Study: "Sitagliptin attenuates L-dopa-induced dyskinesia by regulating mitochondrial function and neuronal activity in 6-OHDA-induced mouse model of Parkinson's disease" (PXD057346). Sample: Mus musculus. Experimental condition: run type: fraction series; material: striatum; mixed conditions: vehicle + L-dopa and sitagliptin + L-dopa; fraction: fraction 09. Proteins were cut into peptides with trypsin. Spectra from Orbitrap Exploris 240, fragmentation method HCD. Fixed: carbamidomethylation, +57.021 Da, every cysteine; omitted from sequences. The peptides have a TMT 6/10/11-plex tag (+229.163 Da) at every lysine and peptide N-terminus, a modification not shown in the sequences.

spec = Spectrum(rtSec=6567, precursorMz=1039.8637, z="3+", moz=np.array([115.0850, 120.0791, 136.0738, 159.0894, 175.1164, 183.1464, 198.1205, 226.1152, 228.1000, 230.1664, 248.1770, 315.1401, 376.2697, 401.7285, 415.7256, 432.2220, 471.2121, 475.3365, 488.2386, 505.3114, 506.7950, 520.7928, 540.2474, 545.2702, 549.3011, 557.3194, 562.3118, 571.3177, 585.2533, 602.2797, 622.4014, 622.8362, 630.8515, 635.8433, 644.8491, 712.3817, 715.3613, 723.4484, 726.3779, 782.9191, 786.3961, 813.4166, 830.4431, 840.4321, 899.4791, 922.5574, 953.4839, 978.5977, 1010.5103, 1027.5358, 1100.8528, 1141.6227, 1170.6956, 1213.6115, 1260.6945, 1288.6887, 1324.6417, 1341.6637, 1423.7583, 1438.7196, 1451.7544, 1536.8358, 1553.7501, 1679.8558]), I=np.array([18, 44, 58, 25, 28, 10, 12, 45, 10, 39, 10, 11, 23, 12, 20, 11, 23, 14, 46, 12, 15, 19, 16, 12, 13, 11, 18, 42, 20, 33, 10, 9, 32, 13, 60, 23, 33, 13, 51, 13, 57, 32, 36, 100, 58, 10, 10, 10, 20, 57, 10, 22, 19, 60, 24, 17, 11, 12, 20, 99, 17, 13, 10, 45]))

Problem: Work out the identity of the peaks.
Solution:
imm. F 120.08
imm. Y 136.07
imm. W 159.09
y1 175.12
PQ-CO internal 198.12
PQ internal 226.12
cleaved tag 230.17
QW internal 315.14
b5^2 415.73
b2 432.22
y4-NH3 471.21
y4 488.24
b7^2 520.79
PQWQ internal 540.25
b8-H2O^2 562.31
b8^2 571.32
y5-NH3 585.25
y5 602.28
b9-H2O^2 635.84
b9^2 644.85
y6 715.36
b10^2 726.38
b11^2 782.92
y7 786.40
b5-NH3 813.42
b5 830.44
b12^2 840.43
y8 899.48
y9-NH3 1010.51
y9 1027.54
b8 1141.62
y10 1213.61
a9 1260.69
b9 1288.69
y11-NH3 1324.64
y11 1341.66
a10 1423.76
y12 1438.72
b10 1451.75
y13 1553.75
b12 1679.86

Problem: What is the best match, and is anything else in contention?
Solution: SDRIEPLTFYLDPQWQLALNPSER (confident, 99%)